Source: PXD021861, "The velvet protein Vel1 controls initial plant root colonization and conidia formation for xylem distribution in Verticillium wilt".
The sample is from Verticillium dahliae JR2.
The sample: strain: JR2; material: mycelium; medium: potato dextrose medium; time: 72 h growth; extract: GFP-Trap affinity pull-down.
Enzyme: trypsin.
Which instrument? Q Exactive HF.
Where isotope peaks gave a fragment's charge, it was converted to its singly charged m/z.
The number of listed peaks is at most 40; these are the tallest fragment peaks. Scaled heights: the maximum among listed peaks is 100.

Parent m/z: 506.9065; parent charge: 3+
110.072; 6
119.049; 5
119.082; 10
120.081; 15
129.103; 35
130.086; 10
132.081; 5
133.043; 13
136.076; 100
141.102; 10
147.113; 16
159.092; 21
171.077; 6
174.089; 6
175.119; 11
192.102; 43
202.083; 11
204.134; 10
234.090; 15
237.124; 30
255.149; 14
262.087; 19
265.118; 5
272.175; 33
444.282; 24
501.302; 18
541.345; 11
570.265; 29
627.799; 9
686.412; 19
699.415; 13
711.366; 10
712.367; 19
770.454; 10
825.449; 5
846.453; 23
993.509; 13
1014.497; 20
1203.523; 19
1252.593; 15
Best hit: YTC(cam)TFC(cam)GK(cam)PTVK 0.70
Fragment matches: {"120.081": "F immonium", "129.103": "y1-H2O", "130.086": "y1-NH3", "133.043": "C(cam) immonium", "136.076": "Y immonium", "147.113": "y1", "237.124": "a2", "265.118": "b2", "444.282": "y4", "627.799": "y10++", "686.412": "y6", "846.453": "y7", "993.509": "y8"}